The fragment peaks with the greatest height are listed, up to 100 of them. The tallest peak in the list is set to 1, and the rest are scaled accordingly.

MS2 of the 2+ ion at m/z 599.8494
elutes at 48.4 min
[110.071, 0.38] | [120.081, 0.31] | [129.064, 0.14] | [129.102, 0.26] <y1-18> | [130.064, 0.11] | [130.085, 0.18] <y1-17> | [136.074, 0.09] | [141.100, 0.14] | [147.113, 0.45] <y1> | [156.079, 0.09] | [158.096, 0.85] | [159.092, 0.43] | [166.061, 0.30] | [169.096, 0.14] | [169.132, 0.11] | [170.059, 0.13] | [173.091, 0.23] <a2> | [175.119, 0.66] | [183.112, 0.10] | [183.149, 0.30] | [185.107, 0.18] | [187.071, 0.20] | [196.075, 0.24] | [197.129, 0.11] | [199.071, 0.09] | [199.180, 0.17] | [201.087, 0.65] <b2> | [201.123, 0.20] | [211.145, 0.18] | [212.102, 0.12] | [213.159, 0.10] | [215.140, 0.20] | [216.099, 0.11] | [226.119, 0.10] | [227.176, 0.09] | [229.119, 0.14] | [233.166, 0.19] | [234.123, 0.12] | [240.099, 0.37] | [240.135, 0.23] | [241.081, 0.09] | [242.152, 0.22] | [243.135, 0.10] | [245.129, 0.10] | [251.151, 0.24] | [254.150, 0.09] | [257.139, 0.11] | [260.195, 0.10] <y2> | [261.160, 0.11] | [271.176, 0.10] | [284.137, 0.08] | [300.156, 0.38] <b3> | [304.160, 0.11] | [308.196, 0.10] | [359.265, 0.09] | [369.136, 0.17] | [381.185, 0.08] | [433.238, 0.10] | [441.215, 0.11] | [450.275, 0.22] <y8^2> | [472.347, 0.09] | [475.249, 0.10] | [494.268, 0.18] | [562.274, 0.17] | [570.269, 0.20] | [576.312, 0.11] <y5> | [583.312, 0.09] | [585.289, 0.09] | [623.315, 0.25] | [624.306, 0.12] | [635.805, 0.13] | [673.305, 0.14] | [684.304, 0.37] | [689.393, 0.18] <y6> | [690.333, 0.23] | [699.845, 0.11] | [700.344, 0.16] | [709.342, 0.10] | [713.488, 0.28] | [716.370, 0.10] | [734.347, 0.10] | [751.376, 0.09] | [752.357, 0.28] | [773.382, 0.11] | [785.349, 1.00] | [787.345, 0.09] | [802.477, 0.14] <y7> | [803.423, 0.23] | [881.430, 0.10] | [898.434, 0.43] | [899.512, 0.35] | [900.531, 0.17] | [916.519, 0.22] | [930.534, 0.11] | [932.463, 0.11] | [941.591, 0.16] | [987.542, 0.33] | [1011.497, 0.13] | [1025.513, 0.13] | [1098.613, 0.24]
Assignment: AEVPLIMNAIK (90%)
Mods: none | Formula: C54H95N13O15S | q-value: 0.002 | Measured neutral mass: 1197.684 Da | Stretches of unproven order: A1-E2, M7-A9

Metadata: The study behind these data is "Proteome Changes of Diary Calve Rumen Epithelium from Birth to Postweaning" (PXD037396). Source species: Bos taurus. Sample details: strain: Holstein; material: rumen epithelium. The protease used was trypsin. Spectra from Q Exactive HF, fragmentation method HCD.